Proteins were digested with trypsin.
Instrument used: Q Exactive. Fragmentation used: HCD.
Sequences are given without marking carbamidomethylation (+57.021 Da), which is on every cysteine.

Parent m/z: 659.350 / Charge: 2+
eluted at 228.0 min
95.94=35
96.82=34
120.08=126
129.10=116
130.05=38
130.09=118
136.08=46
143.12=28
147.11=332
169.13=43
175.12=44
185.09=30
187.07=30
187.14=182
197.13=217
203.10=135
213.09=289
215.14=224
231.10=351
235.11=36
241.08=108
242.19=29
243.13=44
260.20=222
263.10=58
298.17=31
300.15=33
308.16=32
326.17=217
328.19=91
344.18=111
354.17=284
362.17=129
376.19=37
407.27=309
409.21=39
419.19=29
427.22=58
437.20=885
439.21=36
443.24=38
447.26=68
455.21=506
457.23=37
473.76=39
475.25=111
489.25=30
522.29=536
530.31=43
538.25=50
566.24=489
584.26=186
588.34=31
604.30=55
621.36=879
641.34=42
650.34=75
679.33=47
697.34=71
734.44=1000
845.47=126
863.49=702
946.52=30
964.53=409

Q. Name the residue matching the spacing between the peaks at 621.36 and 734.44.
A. Spacing 113.08 -> leucine or isoleucine (L/I), residue mass 113.08.

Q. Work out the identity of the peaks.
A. 147.11 (y1 +K) | 260.20 (y2 +L) | 407.27 (y3 +F) | 522.29 (y4 +D) | 621.36 (y5 +V) | 734.44 (y6 +I) | 863.49 (y7 +E) | 964.53 (y8 +T) | 241.08 (b2 +(pyro)-QE) | 354.17 (b3 +L) | 455.21 (b4 +T) | 584.26 (b5 +E) | 697.34 (b6 +I) | 129.10 (y1-H2O) | 130.09 (y1-NH3) | 242.19 (y2-H2O) | 845.47 (y7-H2O) | 946.52 (y8-H2O) | 473.76 (y8-H2O^2) | 530.31 (y9-H2O^2) | 437.20 (b4-H2O) | 566.24 (b5-H2O) | 679.33 (b6-H2O) | 213.09 (a2) | 326.17 (a3) | 427.22 (a4) | 650.34 (precursor-H2O^2) | 187.14 (LT-CO internal) | 197.13 (LT-H2O internal) | 203.10 (TE-CO internal) | 215.14 (LT internal) | 231.10 (TE internal) | 235.11 (DF-CO internal) | 243.13 (EL internal) | 263.10 (DF internal) | 328.19 (IVD internal) | 344.18 (ELT internal) | 362.17 (VDF internal) | 376.19 (DFL internal) | 457.23 (EIVD internal) | 475.25 (IVDF internal) | 120.08 (immonium F)

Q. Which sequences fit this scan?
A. (pyro)-QELTEIVDFLK - near certain, 99%

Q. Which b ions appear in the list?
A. b2, b3, b4, b5 and b6.